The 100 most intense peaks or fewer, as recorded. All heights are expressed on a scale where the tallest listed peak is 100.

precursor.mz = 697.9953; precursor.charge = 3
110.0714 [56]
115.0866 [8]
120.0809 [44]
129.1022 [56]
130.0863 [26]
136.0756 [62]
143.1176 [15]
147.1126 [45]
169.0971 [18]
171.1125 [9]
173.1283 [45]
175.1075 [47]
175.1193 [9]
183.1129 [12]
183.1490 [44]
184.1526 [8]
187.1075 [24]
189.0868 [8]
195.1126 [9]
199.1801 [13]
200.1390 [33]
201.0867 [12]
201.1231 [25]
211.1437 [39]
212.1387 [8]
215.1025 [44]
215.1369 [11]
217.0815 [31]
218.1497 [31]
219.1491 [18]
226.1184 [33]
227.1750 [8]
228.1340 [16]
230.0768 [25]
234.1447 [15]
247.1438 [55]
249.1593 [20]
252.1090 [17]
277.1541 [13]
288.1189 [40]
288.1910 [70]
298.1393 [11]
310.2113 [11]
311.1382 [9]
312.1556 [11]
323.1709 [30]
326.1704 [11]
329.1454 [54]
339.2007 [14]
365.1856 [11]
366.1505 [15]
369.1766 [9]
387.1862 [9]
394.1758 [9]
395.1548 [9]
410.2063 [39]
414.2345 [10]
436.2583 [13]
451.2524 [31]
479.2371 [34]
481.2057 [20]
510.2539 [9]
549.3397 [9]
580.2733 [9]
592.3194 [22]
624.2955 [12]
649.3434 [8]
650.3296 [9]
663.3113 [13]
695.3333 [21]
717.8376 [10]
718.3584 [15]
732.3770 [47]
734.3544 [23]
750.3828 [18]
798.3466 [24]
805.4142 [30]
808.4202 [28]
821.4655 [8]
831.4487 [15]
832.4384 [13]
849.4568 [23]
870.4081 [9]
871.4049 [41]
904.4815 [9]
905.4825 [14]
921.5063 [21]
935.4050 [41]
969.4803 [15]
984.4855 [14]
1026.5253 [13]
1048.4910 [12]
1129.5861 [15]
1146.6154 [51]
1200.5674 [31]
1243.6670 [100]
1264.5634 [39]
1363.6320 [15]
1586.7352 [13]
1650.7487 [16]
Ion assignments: 147.11 is y1, 234.14 is y2, 394.18 is y3, 481.21 is y4, 580.27 is y5, 798.35 is y7, 935.41 is y8, 1048.49 is y9, 1264.56 is y11, 1363.63 is y12, 717.84 is y13++, 1650.75 is y15, 215.10 is b2, 329.15 is b3, 129.10 is y1-H2O, 130.09 is y1-NH3, 663.31 is y6-CH4SO, 734.35 is y7-CH4SO, 871.40 is y8-CH4SO, 984.49 is y9-CH4SO, 1200.57 is y11-CH4SO, 1586.74 is y15-CH4SO, 311.14 is b3-H2O, 187.11 is a2, 288.12 is internal-SEA, 387.19 is internal-SEAV, 110.07 is immonium H
Possible peptides:
* VDNLSEAVSEIHAM[Oxidation]VSC[Carbamidomethyl]SK: 99%
Modified residues: oxidation on M14 and carbamidomethylation on C17; Elemental formula: C85H142N24O33S2; Bond coverage: 14 of 18; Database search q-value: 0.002; Measured neutral mass: 2090.964 Da; Order not shown by the fragments: V1-D2, S5-E6, S9-E10, A13-M14

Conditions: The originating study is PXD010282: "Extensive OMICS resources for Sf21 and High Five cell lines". Species listed for the study: Spodoptera frugiperda and Trichoplusia ni. Conditions of this sample: strain: Sf21; material: cells; extract: tryptic peptides, high pH reversed-phase prefractionated; method: MaxQuant Andromeda peak list, HCD FTMS. Enzyme: trypsin. Charge deconvolution was applied to those fragments whose charge was readable.